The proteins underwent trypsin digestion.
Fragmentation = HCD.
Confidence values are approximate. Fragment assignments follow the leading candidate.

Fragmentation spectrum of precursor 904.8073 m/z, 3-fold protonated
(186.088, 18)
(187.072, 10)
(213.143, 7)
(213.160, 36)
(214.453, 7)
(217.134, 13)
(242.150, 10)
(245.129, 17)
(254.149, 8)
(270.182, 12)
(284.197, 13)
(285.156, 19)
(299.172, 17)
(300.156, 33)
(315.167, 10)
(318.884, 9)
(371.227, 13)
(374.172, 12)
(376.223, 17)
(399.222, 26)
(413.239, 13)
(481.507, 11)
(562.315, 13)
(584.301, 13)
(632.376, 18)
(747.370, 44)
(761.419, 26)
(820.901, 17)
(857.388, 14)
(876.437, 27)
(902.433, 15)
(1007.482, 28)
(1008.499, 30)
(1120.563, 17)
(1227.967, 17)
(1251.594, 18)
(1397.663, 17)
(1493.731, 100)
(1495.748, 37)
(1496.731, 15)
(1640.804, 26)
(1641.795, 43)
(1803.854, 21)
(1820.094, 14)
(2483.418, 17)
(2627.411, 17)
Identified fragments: int(GQ) at 186.09, int(GE) at 187.07, b2 at 213.16, int(FP-CO) at 217.13, int(FP) at 245.13, b3 at 270.18, int(GQV) at 285.16, int(LGQ) at 299.17, int(LGE) at 300.16, a4 at 371.23, int(PFE) at 374.17, int(VLY) at 376.22, b4 at 399.22, int(LGEL) at 413.24, y5 at 632.38, y12++ at 747.37, y6 at 761.42, y13++ at 820.90, y7 at 876.44, y14++ at 902.43, y8 at 1007.48, y16++ at 1008.50, y9 at 1120.56, y12 at 1493.73, y13 at 1640.80, y13 iso1 at 1641.80, y14 at 1803.85
Proposed sequence: VLGELGQVLYFPFELMDEESIRK
Confidence: 99%
Competing matches: none
Monoisotopic mass: 2711.3880 Da; Error: +4.4 ppm; Explained intensity: 71%; Bonds covered: 12 of 22; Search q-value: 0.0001; Order not shown by the fragments: V1-L2, L5-Q7, V8-L9, P12-E14, E19-K23